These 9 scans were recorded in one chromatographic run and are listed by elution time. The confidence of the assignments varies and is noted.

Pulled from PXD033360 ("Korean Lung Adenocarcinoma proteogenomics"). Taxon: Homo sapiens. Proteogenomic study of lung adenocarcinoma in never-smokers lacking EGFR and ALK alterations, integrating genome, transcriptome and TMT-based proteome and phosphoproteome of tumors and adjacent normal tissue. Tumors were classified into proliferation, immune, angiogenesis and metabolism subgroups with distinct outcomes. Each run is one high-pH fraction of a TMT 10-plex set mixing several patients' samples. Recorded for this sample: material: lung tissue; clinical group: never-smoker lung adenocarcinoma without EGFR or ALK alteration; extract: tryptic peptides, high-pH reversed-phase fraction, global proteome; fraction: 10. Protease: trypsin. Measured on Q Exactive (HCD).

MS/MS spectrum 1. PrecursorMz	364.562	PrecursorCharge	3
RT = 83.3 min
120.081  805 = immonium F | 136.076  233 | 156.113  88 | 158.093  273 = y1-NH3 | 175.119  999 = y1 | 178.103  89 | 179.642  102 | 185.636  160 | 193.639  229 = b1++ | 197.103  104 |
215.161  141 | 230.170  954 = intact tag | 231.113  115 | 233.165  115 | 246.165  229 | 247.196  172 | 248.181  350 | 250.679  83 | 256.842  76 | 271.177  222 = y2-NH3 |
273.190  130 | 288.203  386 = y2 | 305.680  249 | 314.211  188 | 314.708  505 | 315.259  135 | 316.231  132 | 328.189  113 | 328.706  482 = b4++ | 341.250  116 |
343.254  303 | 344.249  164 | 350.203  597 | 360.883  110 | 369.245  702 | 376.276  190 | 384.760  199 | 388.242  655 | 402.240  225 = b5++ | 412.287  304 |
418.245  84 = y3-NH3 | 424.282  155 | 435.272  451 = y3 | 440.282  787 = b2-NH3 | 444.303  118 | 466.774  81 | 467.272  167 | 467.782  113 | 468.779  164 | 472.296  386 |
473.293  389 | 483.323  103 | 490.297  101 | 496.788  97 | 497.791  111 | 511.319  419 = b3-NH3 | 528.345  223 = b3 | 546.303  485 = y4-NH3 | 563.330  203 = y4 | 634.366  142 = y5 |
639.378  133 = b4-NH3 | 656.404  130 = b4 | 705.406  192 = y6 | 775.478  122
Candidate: [TMT6plex]-RAAQFLR with an M+1 precursor, probability 0.99
PTMs: a TMT 6/10/11-plex tag on the N-terminus
Calculated monoisotopic mass: 1089.6610 Da
Bond coverage: 6 of 6
Measured neutral mass: 1090.664 Da (M+1 peak)

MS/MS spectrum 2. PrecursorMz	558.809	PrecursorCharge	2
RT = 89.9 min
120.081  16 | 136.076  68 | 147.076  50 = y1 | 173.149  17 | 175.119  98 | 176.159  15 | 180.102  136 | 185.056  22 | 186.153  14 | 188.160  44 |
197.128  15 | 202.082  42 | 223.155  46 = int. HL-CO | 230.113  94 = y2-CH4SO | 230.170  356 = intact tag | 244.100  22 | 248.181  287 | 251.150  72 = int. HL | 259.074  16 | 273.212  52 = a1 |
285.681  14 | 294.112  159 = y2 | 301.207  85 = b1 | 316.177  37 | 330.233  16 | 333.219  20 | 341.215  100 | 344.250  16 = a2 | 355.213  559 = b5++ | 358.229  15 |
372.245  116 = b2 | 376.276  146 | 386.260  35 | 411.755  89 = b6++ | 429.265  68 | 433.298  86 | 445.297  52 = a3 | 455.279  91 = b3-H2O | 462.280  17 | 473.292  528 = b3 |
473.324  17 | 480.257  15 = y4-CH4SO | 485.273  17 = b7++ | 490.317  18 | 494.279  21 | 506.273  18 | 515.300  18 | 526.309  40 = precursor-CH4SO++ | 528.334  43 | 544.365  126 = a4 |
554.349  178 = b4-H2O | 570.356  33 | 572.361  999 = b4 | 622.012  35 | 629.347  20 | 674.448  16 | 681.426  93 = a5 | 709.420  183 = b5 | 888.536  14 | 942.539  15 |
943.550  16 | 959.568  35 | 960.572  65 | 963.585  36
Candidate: [TMT6plex]-AATVHLM[Oxidation]Q with an M+1 precursor, probability 0.99
PTMs: a TMT 6/10/11-plex tag on the N-terminus and oxidation on M7
Calculated monoisotopic mass: 1114.6008 Da
Bond coverage: 7 of 7
From protein: Tetratricopeptide repeat protein 38 (TTC38, Q5R3I4)
Measured neutral mass: 1115.603 Da (M+1 peak)

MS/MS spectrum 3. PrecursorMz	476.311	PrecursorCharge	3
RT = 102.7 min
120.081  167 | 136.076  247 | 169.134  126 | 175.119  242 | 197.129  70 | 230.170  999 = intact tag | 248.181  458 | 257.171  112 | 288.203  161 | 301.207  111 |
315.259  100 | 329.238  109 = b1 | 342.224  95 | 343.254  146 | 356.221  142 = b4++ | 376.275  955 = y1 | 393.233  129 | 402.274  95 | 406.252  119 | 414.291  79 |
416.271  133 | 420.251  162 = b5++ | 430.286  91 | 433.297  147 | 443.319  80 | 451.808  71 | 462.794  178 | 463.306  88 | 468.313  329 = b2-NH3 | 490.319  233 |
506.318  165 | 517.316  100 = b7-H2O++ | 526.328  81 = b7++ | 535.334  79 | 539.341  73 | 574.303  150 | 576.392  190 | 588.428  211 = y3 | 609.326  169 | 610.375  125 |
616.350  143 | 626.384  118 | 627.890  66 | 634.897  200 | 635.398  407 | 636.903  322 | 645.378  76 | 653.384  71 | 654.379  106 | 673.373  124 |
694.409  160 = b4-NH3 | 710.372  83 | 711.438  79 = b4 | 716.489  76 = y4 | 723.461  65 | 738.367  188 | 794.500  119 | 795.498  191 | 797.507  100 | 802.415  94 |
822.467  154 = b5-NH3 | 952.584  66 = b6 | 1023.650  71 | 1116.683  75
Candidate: [TMT6plex]-VRPQ[Deamidated]QLVK[TMT6plex], probability 0.95
PTMs: a TMT 6/10/11-plex tag on the N-terminus, deamidation on Q4 and a TMT 6/10/11-plex tag on K8
Calculated monoisotopic mass: 1425.9073 Da
Bond coverage: 5 of 7
Measured neutral mass: 1425.911 Da

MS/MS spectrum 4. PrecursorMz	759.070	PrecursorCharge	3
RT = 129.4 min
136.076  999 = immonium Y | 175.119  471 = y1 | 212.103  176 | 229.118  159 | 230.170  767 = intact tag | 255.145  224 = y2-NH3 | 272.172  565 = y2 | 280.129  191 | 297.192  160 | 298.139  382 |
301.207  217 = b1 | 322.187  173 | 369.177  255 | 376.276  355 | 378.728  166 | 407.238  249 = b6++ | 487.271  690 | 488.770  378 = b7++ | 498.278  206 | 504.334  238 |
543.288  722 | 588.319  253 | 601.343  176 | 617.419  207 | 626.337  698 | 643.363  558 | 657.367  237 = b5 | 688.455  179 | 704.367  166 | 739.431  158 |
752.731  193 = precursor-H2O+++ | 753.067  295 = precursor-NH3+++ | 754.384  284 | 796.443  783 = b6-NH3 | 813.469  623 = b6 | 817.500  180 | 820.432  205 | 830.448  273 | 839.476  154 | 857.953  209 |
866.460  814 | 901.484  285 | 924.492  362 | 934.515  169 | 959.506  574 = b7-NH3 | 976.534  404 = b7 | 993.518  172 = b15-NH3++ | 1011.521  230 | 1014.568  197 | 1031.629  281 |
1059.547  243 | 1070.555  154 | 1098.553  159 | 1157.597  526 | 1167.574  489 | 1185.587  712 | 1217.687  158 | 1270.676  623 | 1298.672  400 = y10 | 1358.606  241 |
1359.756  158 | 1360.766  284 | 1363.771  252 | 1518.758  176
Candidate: [TMT6plex]-ADIAGRYSNRLYTYEPR with an M+1 precursor, probability 0.50
Measured neutral mass: 2274.188 Da (M+1 peak)

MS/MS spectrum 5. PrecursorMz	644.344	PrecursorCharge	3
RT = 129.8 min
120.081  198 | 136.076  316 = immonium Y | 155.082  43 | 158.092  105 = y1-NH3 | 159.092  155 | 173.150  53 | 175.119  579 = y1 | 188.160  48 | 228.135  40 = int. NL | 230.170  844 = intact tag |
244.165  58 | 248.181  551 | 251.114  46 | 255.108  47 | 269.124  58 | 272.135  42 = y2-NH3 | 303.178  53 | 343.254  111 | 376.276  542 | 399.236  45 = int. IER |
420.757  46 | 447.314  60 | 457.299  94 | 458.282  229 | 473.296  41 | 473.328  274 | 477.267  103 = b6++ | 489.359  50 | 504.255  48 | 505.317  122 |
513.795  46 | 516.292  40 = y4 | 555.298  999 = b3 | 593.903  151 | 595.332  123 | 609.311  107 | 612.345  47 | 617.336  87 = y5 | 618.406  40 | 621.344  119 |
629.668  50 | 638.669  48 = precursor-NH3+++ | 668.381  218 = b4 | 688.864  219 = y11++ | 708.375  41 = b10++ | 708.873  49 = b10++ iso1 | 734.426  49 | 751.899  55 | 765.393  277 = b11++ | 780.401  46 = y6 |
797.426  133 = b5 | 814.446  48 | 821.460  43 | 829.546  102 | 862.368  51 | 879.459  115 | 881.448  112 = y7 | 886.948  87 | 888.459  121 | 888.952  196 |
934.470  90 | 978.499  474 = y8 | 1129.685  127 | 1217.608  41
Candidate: [TMT6plex]-N[Ammonia-loss]LDIERPTYTNLNR, probability 0.60
Measured neutral mass: 1930.010 Da

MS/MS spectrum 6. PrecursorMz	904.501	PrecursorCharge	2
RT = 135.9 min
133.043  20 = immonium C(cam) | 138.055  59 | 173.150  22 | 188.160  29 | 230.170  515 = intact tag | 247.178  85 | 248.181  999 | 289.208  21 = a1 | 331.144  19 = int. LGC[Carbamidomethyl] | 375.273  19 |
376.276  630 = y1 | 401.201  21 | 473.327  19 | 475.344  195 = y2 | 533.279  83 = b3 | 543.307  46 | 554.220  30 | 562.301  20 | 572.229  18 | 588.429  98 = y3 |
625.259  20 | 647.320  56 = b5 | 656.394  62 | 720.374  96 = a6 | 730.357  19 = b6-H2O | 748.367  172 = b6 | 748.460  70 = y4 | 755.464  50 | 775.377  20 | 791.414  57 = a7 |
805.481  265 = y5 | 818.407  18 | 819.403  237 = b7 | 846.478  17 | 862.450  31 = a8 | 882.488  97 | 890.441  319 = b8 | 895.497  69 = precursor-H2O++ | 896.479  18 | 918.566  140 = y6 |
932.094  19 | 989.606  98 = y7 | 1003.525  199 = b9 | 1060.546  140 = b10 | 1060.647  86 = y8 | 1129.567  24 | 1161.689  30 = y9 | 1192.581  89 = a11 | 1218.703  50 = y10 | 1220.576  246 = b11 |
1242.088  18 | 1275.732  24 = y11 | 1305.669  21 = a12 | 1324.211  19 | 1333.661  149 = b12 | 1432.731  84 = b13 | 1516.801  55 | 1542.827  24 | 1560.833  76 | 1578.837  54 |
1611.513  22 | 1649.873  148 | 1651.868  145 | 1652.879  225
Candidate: [TMT6plex]-ST[Formyl]SGGTAALGC[Carbamidomethyl]LVK[TMT6plex], probability 0.30; alternatively [TMT6plex]-STS[Formyl]GGTAALGC[Carbamidomethyl]LVK[TMT6plex], probability 0.30; alternatively [TMT6plex]-S[Formyl]TSGGTAALGC[Carbamidomethyl]LVK[TMT6plex], probability 0.25
These differ only in where the modification sits.
Measured neutral mass: 1806.987 Da

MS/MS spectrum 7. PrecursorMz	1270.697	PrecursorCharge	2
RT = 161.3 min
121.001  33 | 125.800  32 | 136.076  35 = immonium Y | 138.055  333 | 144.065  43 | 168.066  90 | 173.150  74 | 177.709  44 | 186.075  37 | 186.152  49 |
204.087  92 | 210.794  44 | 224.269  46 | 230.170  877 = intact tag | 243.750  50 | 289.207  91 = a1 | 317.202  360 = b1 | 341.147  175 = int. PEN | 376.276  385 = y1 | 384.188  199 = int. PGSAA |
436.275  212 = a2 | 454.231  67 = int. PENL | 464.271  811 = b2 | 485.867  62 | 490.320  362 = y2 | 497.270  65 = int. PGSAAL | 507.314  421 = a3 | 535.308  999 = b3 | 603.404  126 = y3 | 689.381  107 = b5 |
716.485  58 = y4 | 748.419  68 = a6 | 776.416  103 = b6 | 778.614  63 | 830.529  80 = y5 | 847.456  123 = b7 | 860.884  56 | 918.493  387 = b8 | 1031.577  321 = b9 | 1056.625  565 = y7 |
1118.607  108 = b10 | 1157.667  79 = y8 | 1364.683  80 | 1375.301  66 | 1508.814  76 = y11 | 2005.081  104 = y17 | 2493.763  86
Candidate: [TMT6plex]-SFAPGSAALSTYTPENLLNK[TMT6plex] with an M+1 precursor, probability 0.99
PTMs: a TMT 6/10/11-plex tag on the N-terminus and a TMT 6/10/11-plex tag on K20
Calculated monoisotopic mass: 2538.3735 Da
Bond coverage: 16 of 19
From protein: Protein LRATD2 (LRATD2, Q96KN1)
Measured neutral mass: 2539.379 Da (M+1 peak)

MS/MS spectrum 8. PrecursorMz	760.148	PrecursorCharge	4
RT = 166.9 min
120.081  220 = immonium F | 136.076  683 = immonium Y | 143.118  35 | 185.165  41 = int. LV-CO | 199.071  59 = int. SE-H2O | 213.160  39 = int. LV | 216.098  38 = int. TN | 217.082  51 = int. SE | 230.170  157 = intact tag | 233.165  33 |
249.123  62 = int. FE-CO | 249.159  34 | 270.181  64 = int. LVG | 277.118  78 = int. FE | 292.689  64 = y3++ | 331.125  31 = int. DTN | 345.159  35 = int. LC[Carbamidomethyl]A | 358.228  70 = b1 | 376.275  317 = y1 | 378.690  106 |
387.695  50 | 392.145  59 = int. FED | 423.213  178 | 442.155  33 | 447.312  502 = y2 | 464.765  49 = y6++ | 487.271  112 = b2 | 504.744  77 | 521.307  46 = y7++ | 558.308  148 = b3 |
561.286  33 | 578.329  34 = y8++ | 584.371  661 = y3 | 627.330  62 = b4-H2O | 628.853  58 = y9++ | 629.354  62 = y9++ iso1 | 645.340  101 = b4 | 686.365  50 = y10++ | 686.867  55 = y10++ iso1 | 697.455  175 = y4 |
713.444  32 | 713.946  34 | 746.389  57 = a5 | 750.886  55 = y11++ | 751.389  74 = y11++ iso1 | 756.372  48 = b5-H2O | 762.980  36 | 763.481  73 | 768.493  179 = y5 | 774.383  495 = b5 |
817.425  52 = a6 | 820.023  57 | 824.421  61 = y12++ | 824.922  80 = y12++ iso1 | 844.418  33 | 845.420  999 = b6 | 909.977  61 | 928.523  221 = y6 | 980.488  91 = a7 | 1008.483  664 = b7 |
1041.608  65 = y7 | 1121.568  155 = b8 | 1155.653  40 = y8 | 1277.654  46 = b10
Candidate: [TMT6plex]-QEASEAYLVGLFEDTNLC[Carbamidomethyl]AIHAK[TMT6plex], probability 0.99
PTMs: a TMT 6/10/11-plex tag on the N-terminus, carbamidomethylation on C18 and a TMT 6/10/11-plex tag on K23
Calculated monoisotopic mass: 3036.5632 Da
Bond coverage: 21 of 22
Measured neutral mass: 3036.563 Da

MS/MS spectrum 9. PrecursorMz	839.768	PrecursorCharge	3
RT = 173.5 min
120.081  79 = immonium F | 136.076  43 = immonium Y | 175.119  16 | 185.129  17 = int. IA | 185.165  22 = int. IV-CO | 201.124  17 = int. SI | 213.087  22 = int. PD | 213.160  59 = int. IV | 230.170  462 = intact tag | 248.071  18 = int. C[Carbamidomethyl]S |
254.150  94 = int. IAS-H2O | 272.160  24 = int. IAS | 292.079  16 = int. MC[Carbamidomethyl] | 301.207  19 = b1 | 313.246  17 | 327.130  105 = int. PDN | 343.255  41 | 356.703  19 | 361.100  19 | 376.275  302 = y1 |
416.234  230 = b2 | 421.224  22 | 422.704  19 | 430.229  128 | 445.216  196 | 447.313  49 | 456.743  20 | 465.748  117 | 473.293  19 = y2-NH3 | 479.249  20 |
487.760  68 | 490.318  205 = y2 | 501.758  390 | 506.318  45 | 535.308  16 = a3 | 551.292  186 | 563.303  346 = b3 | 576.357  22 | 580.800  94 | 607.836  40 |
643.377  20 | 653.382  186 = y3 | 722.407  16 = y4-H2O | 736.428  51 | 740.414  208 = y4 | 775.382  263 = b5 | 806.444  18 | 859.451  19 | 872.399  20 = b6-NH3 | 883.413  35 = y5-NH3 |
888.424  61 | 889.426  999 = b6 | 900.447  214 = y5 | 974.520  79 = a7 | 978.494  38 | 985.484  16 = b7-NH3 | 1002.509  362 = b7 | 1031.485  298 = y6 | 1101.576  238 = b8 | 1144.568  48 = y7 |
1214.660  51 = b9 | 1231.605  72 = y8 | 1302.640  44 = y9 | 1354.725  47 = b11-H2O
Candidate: [TMT6plex]-ADFPDNIVIASIMC[Carbamidomethyl]SYNK[TMT6plex] with an M+1 precursor, probability 0.99
PTMs: a TMT 6/10/11-plex tag on the N-terminus, carbamidomethylation on C14 and a TMT 6/10/11-plex tag on K18
Calculated monoisotopic mass: 2515.2857 Da
Bond coverage: 16 of 17
From protein: Dihydropyrimidine dehydrogenase [NADP(+)] (DPYD, Q12882)
Measured neutral mass: 2516.282 Da (M+1 peak)